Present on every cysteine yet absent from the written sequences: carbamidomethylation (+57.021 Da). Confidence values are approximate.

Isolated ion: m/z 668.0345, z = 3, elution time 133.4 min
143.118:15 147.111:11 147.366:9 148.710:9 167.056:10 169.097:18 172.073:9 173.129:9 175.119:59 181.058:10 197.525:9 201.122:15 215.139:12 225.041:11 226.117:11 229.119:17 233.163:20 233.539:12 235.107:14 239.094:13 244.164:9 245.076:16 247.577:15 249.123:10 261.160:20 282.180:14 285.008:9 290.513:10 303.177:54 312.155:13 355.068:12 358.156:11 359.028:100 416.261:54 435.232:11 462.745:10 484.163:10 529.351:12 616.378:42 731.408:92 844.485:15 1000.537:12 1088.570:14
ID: ASTPAILFLDEIDSILGAR
Conf.: 90%
Modifications: none
Molecular formula: C90H148N22O29
Share of listed intensity explained: 41%
Cleavages seen: 8 of 18
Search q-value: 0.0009
Species: Homo sapiens
Labelled peaks: 175.119 (y1+), 282.180 (internal-PAI), 303.177 (y3+), 416.261 (y4+), 529.351 (y5+), 616.378 (y6+), 731.408 (y7+), 844.485 (y8+), 1088.570 (y10+)

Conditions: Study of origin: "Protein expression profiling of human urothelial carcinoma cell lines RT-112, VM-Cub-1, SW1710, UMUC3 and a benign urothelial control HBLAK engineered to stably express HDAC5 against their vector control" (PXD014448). organism=Homo sapiens. The sample: strain: SW1710; material: cultured cells; genotype: HDAC5 overexpression (lentiviral); health: urothelial carcinoma; medium: DMEM GlutaMAX with 10% fetal calf serum. Digestion was done with trypsin. Instrument used: Q Exactive. Fragmentation used: HCD.